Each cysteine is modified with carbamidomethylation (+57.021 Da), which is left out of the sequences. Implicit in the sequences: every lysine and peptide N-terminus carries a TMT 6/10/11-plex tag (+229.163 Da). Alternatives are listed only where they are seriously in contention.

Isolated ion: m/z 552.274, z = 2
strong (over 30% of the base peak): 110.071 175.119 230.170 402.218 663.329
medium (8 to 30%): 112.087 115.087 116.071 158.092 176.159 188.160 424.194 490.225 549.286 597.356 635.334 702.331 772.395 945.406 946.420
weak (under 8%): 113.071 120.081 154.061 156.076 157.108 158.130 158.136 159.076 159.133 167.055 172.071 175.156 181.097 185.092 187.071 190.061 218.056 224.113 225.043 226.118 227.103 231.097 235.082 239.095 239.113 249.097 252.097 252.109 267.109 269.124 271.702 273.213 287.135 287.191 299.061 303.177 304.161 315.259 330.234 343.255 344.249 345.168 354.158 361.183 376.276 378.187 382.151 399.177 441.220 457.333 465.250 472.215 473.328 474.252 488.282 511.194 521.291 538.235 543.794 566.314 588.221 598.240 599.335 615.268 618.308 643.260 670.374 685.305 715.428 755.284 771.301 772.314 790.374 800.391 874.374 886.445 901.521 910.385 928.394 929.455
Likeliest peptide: GDFNHER [0.99]
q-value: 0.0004
Protein: Sodium/potassium-transporting ATPase subunit beta-1 (ATP1B1, P05026)
Residues: 137-143
Residues the ladder does not order: none
Matched peaks: immonium H = 110.071 | immonium R-NH3 = 112.087 | immonium F = 120.081 | y1-H2O = 157.108 | y1-NH3 = 158.092 | y1 = 175.119 | internal-NH-CO = 224.113 | intact tag = 230.170 | internal-HE-CO = 239.113 | internal-HE-H2O = 249.097 | internal-NH = 252.109 | internal-HE = 267.109 | y2-NH3 = 287.135 | b1 = 287.191 | y2 = 304.161 | internal-FNH = 399.177 | b2 = 402.218 | y3-NH3 = 424.194 | y3 = 441.220 | a3 = 521.291 | y4-NH3 = 538.235 | b3 = 549.286 | a4 = 635.334 | b4 = 663.329 | y5-NH3 = 685.305 | y5 = 702.331 | a5 = 772.395 | b5 = 800.391

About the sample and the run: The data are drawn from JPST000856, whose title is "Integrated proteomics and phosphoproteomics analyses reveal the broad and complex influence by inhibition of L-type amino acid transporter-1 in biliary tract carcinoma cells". The biological material was derived from Homo sapiens. Experimental condition: strain: KKU-100; material: biliary tract cancer cells; extract: whole proteome. The protease here was trypsin. The measurements were made on Q Exactive.